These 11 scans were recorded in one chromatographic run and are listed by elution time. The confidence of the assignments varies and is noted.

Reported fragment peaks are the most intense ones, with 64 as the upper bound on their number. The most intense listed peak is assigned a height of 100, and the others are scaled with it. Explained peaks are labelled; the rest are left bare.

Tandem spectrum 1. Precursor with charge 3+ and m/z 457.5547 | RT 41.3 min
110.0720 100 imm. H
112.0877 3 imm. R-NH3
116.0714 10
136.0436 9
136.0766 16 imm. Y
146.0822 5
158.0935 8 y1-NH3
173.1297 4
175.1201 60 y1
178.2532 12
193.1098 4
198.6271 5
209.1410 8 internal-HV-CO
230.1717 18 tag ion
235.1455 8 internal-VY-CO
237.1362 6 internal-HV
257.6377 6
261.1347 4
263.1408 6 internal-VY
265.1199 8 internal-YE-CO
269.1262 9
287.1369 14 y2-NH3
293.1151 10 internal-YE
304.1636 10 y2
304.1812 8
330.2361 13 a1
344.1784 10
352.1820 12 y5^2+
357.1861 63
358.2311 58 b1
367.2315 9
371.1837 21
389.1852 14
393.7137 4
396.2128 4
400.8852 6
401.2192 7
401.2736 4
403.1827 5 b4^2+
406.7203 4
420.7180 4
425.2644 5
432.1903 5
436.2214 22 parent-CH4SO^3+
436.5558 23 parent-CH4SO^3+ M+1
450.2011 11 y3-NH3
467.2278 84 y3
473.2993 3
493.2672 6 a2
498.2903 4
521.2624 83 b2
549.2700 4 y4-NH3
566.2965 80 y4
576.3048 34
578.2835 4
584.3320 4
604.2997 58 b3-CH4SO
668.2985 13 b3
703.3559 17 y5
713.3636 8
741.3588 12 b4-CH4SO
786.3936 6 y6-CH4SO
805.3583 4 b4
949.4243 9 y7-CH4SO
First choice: [TMT6plex]-QM[Dioxidation]M[Oxidation]HVYER
ID confidence: 90%
Alternative assignments: none
Modifications: a TMT 6/10/11-plex tag on the N-terminus, dioxidation on M2 and oxidation on M3; Molecular formula: C54[13C]4H92N15[15N]O18S2; Bonds covered: 7 of 7; Stretches of unproven order: none

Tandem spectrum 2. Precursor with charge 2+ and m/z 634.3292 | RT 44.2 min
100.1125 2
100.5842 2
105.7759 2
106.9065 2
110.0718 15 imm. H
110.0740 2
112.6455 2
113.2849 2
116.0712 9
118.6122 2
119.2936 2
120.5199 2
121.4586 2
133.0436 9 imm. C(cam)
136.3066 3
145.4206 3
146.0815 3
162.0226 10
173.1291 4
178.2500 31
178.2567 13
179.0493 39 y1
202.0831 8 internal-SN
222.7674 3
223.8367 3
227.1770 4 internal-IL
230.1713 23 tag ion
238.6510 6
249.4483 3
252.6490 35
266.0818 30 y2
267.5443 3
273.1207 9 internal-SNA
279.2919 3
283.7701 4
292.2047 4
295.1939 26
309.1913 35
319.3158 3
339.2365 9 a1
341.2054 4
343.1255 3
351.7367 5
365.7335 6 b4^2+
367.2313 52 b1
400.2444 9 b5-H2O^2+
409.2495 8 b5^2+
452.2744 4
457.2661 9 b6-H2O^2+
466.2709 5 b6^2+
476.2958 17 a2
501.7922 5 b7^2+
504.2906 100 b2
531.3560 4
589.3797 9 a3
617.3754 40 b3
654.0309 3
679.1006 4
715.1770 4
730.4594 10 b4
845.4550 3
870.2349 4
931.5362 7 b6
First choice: [TMT6plex]-HHILSNASC[Carbamidomethyl]
ID confidence: 70%
Alternative assignments: [TMT6plex]-HHIISNASC[Carbamidomethyl], probability 30%
These differ only by I and L, which have the same mass.

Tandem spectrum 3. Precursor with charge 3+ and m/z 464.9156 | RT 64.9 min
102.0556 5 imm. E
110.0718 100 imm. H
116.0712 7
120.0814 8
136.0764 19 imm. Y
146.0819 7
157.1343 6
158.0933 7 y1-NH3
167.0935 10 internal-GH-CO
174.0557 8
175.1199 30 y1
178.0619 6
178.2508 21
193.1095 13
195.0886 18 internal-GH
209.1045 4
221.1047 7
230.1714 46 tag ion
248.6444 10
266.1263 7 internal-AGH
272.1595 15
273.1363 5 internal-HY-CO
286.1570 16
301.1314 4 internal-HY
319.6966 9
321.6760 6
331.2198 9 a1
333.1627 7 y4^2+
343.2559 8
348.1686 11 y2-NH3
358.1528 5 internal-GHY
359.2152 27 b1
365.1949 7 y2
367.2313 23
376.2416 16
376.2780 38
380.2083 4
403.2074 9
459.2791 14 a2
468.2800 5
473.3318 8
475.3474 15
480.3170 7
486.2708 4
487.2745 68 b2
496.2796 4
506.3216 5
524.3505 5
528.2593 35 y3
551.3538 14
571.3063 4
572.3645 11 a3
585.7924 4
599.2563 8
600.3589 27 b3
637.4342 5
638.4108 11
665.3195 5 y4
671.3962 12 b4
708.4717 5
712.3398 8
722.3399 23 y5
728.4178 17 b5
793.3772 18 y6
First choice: [TMT6plex]-EQLAGHYW[Trp->Kynurenin]R
ID confidence: 90%
Alternative assignments: none
Modifications: a TMT 6/10/11-plex tag on the N-terminus and oxidation to kynurenine on W8; Molecular formula: C60[13C]4H94N17[15N]O17; Bonds covered: 8 of 8; Stretches of unproven order: none

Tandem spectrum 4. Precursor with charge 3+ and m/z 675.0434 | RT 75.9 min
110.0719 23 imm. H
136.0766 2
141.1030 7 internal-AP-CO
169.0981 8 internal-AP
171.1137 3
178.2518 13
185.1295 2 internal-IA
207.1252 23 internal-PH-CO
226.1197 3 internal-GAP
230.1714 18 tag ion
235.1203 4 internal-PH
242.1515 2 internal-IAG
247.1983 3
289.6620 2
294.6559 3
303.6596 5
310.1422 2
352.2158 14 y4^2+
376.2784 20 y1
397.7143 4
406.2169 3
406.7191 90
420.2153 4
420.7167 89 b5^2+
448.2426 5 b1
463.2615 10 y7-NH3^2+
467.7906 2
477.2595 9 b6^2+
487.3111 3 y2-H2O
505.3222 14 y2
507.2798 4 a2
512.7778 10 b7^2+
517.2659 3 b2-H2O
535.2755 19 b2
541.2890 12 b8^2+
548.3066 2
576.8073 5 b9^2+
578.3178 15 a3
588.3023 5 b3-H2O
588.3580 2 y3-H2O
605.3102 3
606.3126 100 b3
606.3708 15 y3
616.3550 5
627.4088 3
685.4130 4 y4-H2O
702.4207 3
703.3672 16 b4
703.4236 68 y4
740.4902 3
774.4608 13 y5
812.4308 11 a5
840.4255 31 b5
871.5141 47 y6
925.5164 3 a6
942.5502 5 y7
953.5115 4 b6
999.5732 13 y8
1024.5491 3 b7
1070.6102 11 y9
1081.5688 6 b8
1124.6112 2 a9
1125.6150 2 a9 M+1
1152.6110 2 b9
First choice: [TMT6plex]-W[Dioxidation]SAPHIAGAPAPTEK[TMT6plex]
ID confidence: 90%
Alternative assignments: none
Modifications: a TMT 6/10/11-plex tag on the N-terminus, dioxidation on W1 and a TMT 6/10/11-plex tag on K15; Molecular formula: C86[13C]8H145N21[15N]2O26; Bonds covered: 14 of 14; Stretches of unproven order: none

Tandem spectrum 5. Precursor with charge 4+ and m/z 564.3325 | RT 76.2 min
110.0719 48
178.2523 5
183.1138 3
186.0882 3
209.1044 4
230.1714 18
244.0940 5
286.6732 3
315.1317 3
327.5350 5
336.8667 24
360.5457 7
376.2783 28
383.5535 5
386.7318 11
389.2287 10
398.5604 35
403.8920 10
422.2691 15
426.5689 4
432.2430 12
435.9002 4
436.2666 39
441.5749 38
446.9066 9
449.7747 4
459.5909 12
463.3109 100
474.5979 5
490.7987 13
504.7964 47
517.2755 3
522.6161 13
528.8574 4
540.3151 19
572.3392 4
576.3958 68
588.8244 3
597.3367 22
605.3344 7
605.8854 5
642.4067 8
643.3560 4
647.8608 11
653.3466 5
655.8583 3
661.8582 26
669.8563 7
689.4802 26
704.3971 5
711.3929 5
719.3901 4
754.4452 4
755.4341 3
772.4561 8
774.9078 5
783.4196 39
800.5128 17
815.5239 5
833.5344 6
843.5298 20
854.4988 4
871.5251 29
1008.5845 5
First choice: no peptide assigned

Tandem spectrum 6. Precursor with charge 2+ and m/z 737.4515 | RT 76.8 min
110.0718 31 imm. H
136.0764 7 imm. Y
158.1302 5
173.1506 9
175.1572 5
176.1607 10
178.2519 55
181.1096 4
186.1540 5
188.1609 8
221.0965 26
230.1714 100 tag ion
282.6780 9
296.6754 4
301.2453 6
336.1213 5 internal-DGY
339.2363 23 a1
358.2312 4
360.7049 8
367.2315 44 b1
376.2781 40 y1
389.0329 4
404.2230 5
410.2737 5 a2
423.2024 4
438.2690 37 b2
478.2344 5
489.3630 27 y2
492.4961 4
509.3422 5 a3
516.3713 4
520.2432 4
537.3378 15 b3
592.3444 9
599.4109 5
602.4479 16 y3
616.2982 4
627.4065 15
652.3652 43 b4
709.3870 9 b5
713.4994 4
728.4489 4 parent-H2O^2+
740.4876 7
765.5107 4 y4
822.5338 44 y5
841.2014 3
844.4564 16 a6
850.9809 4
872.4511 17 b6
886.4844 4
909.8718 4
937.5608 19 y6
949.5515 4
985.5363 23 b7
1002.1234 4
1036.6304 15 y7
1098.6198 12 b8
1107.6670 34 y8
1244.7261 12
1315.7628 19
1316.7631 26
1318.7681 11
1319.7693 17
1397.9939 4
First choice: [TMT6plex]-HAVDGYLLK[TMT6plex]
ID confidence: 99%
Alternative assignments: none
Modifications: a TMT 6/10/11-plex tag on the N-terminus and a TMT 6/10/11-plex tag on K9; Molecular formula: C63[13C]8H114N14[15N]2O17; Bonds covered: 8 of 8; Stretches of unproven order: none

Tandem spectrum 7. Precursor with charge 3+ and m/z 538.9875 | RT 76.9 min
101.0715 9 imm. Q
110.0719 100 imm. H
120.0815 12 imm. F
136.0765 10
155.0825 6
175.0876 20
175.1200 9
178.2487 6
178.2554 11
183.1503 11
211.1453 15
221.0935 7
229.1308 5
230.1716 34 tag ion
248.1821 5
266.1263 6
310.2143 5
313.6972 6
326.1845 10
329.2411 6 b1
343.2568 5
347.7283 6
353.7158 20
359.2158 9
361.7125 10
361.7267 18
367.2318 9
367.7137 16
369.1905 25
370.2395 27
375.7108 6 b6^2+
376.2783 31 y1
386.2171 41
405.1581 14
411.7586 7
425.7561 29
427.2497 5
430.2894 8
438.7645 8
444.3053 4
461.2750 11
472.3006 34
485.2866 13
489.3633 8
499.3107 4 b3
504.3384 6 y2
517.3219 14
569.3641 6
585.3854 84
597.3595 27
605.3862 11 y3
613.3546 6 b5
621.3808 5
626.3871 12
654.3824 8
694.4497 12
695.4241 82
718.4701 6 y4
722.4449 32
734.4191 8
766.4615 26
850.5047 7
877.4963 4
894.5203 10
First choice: [TMT6plex]-VGP[Oxidation]GGHFLTQK[TMT6plex]
ID confidence: 55%
Alternative assignments: another sequence or form, probability 45%

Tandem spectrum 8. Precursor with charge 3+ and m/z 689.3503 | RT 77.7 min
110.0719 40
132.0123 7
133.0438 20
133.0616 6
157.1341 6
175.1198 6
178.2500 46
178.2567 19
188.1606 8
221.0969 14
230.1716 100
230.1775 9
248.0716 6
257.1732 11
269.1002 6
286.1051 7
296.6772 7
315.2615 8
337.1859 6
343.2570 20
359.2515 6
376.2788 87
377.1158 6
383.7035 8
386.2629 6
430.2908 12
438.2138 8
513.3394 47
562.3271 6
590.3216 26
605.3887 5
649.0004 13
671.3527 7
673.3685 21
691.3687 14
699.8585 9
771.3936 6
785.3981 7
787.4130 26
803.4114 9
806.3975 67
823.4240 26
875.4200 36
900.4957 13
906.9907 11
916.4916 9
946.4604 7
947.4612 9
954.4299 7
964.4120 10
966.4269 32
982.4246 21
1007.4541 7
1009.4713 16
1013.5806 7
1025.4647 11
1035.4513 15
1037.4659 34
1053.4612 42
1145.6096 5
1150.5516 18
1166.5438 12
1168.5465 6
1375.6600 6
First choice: unknown

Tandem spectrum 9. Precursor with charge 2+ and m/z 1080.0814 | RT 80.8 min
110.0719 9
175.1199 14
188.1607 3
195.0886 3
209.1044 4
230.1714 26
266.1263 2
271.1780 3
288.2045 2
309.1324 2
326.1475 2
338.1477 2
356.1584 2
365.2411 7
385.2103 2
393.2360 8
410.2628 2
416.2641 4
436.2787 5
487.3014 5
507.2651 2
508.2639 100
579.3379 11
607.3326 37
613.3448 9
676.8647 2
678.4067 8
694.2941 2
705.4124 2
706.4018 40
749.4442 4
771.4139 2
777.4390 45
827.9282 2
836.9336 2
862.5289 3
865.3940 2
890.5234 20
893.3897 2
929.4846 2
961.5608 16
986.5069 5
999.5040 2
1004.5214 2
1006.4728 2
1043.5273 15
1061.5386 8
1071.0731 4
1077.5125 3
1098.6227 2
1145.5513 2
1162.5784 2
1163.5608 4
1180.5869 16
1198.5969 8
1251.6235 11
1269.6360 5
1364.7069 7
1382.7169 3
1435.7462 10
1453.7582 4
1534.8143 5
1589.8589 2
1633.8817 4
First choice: unknown

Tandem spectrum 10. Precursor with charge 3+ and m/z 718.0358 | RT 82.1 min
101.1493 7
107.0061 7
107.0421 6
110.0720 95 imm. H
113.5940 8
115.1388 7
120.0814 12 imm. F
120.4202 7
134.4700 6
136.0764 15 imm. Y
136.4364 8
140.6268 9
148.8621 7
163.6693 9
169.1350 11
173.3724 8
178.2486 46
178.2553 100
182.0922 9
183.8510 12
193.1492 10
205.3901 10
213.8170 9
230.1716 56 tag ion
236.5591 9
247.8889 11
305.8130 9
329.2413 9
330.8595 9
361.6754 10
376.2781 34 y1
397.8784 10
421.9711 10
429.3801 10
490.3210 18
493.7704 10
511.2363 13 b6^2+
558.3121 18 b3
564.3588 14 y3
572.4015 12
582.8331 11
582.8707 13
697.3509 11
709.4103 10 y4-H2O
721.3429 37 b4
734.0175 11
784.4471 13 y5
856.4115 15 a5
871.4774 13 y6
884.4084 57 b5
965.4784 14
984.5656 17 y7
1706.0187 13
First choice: [TMT6plex]-EQAM[Dioxidation]YHFLSGYTSK[TMT6plex]
ID confidence: 90%
Alternative assignments: none
Modifications: a TMT 6/10/11-plex tag on the N-terminus, dioxidation on M4 and a TMT 6/10/11-plex tag on K14; Molecular formula: C91[13C]8H148N20[15N]2O29S; Bonds covered: 9 of 13; Stretches of unproven order: E1-A3, G10-Y11, T12-S13

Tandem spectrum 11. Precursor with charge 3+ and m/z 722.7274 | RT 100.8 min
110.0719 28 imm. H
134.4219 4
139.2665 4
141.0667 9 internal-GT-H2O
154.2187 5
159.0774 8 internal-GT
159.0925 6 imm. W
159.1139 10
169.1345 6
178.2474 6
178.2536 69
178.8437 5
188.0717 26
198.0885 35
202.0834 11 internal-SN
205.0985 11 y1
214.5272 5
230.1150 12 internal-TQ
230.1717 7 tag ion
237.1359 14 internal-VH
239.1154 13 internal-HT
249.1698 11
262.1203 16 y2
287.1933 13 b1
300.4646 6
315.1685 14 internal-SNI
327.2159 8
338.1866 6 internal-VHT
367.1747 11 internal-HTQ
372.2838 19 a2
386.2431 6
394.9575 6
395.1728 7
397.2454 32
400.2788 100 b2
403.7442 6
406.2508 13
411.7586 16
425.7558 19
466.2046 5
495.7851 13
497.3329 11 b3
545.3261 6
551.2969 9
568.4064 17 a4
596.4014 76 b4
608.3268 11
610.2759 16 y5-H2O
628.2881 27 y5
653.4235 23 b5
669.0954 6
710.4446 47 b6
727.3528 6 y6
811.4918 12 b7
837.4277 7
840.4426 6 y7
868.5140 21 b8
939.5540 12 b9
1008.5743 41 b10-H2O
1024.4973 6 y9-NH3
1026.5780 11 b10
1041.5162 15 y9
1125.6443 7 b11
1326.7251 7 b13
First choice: [TMT6plex]-GLPVGGTGASVSNIVHTQGW
ID confidence: 99%
Alternative assignments: none
Modifications: a TMT 6/10/11-plex tag on the N-terminus; Molecular formula: C93[13C]4H153N26[15N]O29; Bonds covered: 16 of 19; Stretches of unproven order: S12-N13, H16-Q18

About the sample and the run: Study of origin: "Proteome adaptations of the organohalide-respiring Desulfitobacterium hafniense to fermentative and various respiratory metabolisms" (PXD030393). The sample was obtained from Desulfitobacterium hafniense DCB-2. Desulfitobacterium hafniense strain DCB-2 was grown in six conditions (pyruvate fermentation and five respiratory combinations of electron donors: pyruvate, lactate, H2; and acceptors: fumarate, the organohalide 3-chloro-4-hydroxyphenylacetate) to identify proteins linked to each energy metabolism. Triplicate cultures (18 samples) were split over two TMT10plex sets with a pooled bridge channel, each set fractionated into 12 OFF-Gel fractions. The sample: strain: DCB-2; material: cells; extract: OFF-Gel peptide fraction; fraction: 09. Enzymatic digestion was performed using trypsin. Spectra from Orbitrap Fusion Lumos, fragmentation method HCD.